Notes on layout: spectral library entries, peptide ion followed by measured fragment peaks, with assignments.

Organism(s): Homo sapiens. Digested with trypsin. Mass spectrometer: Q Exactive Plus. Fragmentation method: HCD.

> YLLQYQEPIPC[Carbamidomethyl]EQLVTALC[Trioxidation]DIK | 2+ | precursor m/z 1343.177
peak(811.389, 100) <y7>
peak(204.087, 83)
peak(1537.722, 78) <y13>
peak(526.217, 76) <y4>
peak(260.197, 51) <y2>
peak(1684.907, 50)
peak(1685.888, 48)
peak(375.225, 42) <y3>
peak(277.156, 37) <b2>
peak(910.459, 33) <y8>
peak(366.139, 33)
peak(710.338, 30) <y6>
peak(727.347, 30) <int. PC[Carbamidomethyl]EQLV>
peak(639.300, 29) <y5>
peak(938.474, 28) <b7>
peak(1747.849, 27) <y15>
peak(1312.112, 25)
peak(518.297, 25) <b4>
peak(1052.562, 24)
peak(1149.588, 20) <b9 isotope>
peak(1012.514, 19)
peak(1148.595, 19) <b9>
peak(274.092, 18)
peak(515.192, 18) <int. PC[Carbamidomethyl]EQ>
peak(552.199, 18)
peak(628.279, 17) <int. PC[Carbamidomethyl]EQL>
peak(1053.546, 17)
peak(186.076, 17)
peak(242.150, 17) <int. LQ>
peak(937.471, 16)
peak(1687.864, 16)
peak(681.364, 16) <b5>
peak(292.130, 13) <int. QY>
peak(249.159, 9) <a2>
peak(1224.727, 9)
peak(853.942, 8)
peak(1277.604, 8)
peak(809.419, 8) <b6>
peak(1132.566, 8)
peak(1217.603, 8)
peak(898.564, 8)
peak(1051.545, 8)
peak(838.420, 8)
peak(462.183, 8)
peak(1223.734, 7)
peak(1159.556, 7)
peak(1535.728, 7)
peak(405.212, 7) <int. LQY>
peak(653.362, 7) <a5>
peak(828.391, 7)
peak(390.235, 7) <b3>
peak(711.329, 7)
peak(1316.711, 7)
peak(292.101, 6)
peak(725.323, 6) <int. PIPC[Carbamidomethyl]EQ>
peak(1806.835, 6)
peak(288.203, 6)
peak(1665.829, 6)
peak(1995.987, 6)
peak(1357.648, 6)
peak(1188.585, 6)
peak(1120.587, 6)
peak(664.332, 6) <b5-NH3>
peak(404.157, 6)
Confidence in the match: fairly confident, 90%